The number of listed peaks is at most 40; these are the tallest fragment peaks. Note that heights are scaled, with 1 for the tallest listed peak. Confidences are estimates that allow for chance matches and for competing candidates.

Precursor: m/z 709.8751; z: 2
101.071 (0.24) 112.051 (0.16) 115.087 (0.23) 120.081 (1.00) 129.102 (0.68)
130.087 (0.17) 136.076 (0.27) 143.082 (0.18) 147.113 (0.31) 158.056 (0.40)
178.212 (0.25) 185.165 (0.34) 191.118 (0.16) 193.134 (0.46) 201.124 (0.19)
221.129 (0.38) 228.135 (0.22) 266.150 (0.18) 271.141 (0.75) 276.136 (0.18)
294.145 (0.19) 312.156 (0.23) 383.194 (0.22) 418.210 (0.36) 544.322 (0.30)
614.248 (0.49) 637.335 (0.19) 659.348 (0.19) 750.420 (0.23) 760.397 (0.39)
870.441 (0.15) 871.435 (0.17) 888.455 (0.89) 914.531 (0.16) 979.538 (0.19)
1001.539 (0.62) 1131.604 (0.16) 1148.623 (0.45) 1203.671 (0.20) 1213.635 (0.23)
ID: (+42.01)-N(+0.98)LFIQTDAAINR
Match probability: 0.80
Alternatives: (+42.01)-NLFIQTDAAINR with an M+1 precursor [0.10]
The 1 Da shift has two readings: isotope or deamidation.
Neutral mass: 1417.736 Da
Explained peaks (top candidate):
101.071,Q immonium
120.081,F immonium
271.141,b2
418.210,b3
544.322,y5
659.348,b5
760.397,b6
870.441,y8-H2O
871.435,y8-NH3
888.455,y8
1001.539,y9
1131.604,y10-NH3
1148.623,y10

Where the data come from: The origin of the sample is Borreliella burgdorferi. Recorded for this sample: run type: fraction series; strain: B31-5A4; extract: total proteome, high pH reversed-phase fractionation; fraction: fraction 2.